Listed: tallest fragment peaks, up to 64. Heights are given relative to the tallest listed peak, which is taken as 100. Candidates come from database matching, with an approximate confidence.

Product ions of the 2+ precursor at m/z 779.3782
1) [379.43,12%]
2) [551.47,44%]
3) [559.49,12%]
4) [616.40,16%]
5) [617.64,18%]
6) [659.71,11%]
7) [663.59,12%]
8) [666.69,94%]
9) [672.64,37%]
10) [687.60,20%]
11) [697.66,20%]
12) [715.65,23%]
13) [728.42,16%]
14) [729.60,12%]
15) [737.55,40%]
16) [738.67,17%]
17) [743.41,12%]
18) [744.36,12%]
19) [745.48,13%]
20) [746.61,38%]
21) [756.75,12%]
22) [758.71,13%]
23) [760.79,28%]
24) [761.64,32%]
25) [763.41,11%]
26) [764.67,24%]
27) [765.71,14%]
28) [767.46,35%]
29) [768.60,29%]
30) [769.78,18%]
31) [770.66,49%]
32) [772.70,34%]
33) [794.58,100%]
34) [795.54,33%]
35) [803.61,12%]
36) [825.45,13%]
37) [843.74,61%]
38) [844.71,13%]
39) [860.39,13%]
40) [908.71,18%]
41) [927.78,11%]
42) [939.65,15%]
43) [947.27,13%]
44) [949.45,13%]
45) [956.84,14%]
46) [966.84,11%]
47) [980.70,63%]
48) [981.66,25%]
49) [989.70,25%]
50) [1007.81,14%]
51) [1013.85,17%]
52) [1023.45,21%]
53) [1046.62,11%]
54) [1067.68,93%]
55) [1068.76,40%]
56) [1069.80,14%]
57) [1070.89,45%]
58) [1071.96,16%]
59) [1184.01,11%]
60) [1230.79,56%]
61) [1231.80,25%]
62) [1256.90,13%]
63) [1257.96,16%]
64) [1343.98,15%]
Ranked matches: {"LTIYSWGWGDFGR": "secure"}
Modifications: none; Chemical formula: C75H100N18O19; Precursor error: +0.4 ppm; Explained intensity: 47%; Observed mass: 1556.742 Da
Assignments:
1) [379.43,12%] [y3]
2) [551.47,44%] [y5]
3) [559.49,12%] [unassigned]
4) [616.40,16%] [unassigned]
5) [617.64,18%] [unassigned]
6) [659.71,11%] [unassigned]
7) [663.59,12%] [unassigned]
8) [666.69,94%] [unassigned]
9) [672.64,37%] [y11²⁺]
10) [687.60,20%] [unassigned]
11) [697.66,20%] [unassigned]
12) [715.65,23%] [unassigned]
13) [728.42,16%] [unassigned]
14) [729.60,12%] [unassigned]
15) [737.55,40%] [y6]
16) [738.67,17%] [y6 iso1]
17) [743.41,12%] [unassigned]
18) [744.36,12%] [unassigned]
19) [745.48,13%] [unassigned]
20) [746.61,38%] [b6-H2O]
21) [756.75,12%] [unassigned]
22) [758.71,13%] [unassigned]
23) [760.79,28%] [unassigned]
24) [761.64,32%] [unassigned]
25) [763.41,11%] [unassigned]
26) [764.67,24%] [b6]
27) [765.71,14%] [b6 iso1]
28) [767.46,35%] [unassigned]
29) [768.60,29%] [unassigned]
30) [769.78,18%] [unassigned]
31) [770.66,49%] [p-H2O²⁺]
32) [772.70,34%] [unassigned]
33) [794.58,100%] [y7]
34) [795.54,33%] [y7 iso1]
35) [803.61,12%] [b7-H2O]
36) [825.45,13%] [unassigned]
37) [843.74,61%] [unassigned]
38) [844.71,13%] [unassigned]
39) [860.39,13%] [unassigned]
40) [908.71,18%] [unassigned]
41) [927.78,11%] [unassigned]
42) [939.65,15%] [unassigned]
43) [947.27,13%] [unassigned]
44) [949.45,13%] [unassigned]
45) [956.84,14%] [unassigned]
46) [966.84,11%] [unassigned]
47) [980.70,63%] [y8]
48) [981.66,25%] [y8 iso1]
49) [989.70,25%] [b8-H2O]
50) [1007.81,14%] [b8]
51) [1013.85,17%] [unassigned]
52) [1023.45,21%] [unassigned]
53) [1046.62,11%] [b9-H2O]
54) [1067.68,93%] [y9]
55) [1068.76,40%] [y9 iso1]
56) [1069.80,14%] [unassigned]
57) [1070.89,45%] [unassigned]
58) [1071.96,16%] [unassigned]
59) [1184.01,11%] [unassigned]
60) [1230.79,56%] [y10]
61) [1231.80,25%] [y10 iso1]
62) [1256.90,13%] [unassigned]
63) [1257.96,16%] [unassigned]
64) [1343.98,15%] [unassigned]

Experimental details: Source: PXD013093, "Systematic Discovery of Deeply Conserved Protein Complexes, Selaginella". organism=Selaginella moellendorffii. The sample: run type: fraction series; material: green tissue; extract: native protein extract, size exclusion chromatography; fraction: SEC fraction 23. The sample was digested using trypsin. Mass spectrometer used: Orbitrap Fusion Lumos. The fragment scans are low resolution (about ±0.5 m/z).